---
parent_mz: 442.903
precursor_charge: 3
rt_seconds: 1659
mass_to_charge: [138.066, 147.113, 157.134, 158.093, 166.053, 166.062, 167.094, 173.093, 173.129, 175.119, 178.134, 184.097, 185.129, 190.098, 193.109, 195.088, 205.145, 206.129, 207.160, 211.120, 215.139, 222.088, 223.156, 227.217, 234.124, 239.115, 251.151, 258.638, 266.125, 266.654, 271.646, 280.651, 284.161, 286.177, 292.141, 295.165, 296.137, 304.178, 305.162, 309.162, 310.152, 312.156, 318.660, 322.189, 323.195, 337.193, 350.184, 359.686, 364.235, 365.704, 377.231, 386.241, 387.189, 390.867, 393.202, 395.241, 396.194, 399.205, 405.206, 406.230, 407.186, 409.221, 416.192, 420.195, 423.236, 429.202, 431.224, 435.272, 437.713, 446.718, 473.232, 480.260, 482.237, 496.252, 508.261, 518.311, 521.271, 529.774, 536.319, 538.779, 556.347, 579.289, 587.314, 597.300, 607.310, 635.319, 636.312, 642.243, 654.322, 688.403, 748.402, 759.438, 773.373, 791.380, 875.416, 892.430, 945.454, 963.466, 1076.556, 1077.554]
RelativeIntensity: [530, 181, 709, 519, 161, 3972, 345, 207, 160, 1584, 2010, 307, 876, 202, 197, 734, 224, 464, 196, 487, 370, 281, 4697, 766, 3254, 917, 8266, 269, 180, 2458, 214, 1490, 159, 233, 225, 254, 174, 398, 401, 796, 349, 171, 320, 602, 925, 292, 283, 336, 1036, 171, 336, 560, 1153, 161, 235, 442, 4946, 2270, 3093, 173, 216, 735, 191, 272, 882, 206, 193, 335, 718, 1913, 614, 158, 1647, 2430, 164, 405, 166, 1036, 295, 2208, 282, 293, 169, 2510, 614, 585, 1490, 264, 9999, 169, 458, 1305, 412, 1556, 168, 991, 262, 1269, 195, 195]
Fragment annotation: 175.119 y1 | 322.189 y2 | 409.221 y3 | 496.252 y4 | 597.300 y5 | 654.322 y6 | 791.380 y7 | 396.194 y7^2 | 892.430 y8 | 446.718 y8^2 | 963.466 y9 | 482.237 y9^2 | 1076.556 y10 | 538.779 y10^2 | 607.310 y11^2 | 405.206 y11^3 | 251.151 b2 | 364.235 b3 | 435.272 b4 | 536.319 b5 | 337.193 b6^2 | 365.704 b7^2 | 158.093 y1-17 | 304.178 y2-18 | 305.162 y2-17 | 579.289 y5-18 | 636.312 y6-18 | 318.660 y6-18^2 | 773.373 y7-18 | 387.189 y7-18^2 | 437.713 y8-18^2 | 945.454 y9-18 | 473.232 y9-18^2 | 529.774 y10-18^2 | 518.311 b5-18 | 223.156 a2 | 157.134 internal-LA-28 | 167.094 internal-HG-28 | 173.093 internal-AT | 185.129 internal-LA | 195.088 internal-HG | 211.120 internal-TH-28 | 239.115 internal-TH | 286.177 internal-LAT | 292.141 internal-ATH-18 | 296.137 internal-THG | 310.152 internal-ATH | 423.236 internal-HLAT | 1077.554 y10 M+1
Leading candidate: LHLATHGTSSFR
Chance of being right: 99%
Competing matches: n/a
Formula: C58H91N19O17
Theoretical neutral mass: 1325.6840 Da
Explained intensity: 69%
Bonds covered: 11 of 11
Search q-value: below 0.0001
Protein's organism: Danio rerio
Stretches of unproven order: none

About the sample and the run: The origin of the sample is Danio rerio. Enzyme used for proteolysis: trypsin. Which fragmentation method? HCD.